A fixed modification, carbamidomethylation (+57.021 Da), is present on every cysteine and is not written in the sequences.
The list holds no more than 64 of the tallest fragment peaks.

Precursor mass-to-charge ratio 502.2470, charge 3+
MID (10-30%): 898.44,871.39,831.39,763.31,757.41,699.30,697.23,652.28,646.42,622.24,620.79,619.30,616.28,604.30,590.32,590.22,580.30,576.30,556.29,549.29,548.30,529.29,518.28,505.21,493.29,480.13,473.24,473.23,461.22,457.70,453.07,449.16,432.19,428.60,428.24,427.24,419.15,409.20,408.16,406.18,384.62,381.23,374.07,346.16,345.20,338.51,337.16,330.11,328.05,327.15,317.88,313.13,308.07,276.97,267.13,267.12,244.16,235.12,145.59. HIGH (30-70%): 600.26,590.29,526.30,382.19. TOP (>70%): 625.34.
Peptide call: YPM[Oxidation]PIFDPFHPK - very likely, 85%
Precursor mass error: -1.9 ppm
Share of listed intensity explained: 15%
Backbone bonds with an ion: 4 of 11
Fragment ions:
| m/z | ion |
|---|---|
| 244.16 | y_2 |
| 625.34 | y_5 |
| 549.29 | y_9 2+ |
| 408.16 | b_3 |
| 505.21 | b_4 |

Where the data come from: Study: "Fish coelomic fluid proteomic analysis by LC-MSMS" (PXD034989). Proteins were digested with trypsin. Acquired on timsTOF Pro.